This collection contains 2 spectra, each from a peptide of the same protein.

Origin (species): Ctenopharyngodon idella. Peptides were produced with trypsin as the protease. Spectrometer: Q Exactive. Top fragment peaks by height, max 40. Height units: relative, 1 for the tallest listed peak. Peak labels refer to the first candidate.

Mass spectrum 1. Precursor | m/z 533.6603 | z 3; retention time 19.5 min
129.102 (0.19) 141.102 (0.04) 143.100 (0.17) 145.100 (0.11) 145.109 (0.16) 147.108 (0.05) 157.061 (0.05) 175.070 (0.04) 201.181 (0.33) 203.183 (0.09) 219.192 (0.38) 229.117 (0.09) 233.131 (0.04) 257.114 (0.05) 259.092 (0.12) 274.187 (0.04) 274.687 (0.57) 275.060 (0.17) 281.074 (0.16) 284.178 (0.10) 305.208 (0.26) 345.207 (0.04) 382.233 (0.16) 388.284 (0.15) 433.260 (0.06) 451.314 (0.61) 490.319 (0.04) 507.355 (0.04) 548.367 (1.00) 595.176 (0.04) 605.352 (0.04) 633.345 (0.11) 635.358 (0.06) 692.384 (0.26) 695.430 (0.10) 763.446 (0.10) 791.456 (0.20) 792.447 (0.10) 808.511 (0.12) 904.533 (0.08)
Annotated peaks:
mz,ion
175.070,a2
274.687,y2²⁺
305.208,cleaved tag
451.314,y1
548.367,y2
605.352,internal DK(+304.21)G
635.358,b3
692.384,b4
695.430,y3
791.456,b5
808.511,y4
904.533,b6
Ranked matches:
- SDK(+304.21)GVLFPK(+304.21) (prob. 99%)

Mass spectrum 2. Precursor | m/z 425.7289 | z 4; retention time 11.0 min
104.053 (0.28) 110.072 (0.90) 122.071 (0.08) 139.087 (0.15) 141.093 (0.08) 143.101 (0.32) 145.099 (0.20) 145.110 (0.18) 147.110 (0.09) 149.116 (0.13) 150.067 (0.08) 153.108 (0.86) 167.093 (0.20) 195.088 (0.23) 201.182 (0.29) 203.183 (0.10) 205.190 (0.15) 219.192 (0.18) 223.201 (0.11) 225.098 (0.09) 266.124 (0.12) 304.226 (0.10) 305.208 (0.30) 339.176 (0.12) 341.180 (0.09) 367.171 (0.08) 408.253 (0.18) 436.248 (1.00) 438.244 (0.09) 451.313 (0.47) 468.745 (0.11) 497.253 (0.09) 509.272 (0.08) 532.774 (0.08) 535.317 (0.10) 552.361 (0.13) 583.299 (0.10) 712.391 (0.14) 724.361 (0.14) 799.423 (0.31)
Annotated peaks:
mz,ion
104.053,immonium M
110.072,immonium H
167.093,internal GH-CO
195.088,internal GH
225.098,internal HS
266.124,internal AGH
305.208,cleaved tag
367.171,internal TAGH
408.253,a1
436.248,b1
451.313,y1
468.745,y5²⁺
497.253,y6²⁺
532.774,y7²⁺
535.317,b2
552.361,y2
583.299,y8²⁺
712.391,y3
799.423,y4
Ranked matches:
- (+304.21)-MVTAGHSC(+57.02)TK(+304.21) (prob. 90%)

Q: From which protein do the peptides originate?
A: Fructose-bisphosphate aldolase (A0A161BXA8).

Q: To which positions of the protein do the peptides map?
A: SDKGVLFPK (88-96), MVTAGHSCTK (233-242).

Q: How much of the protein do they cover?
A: covered=19; length=364 residues; coverage=5%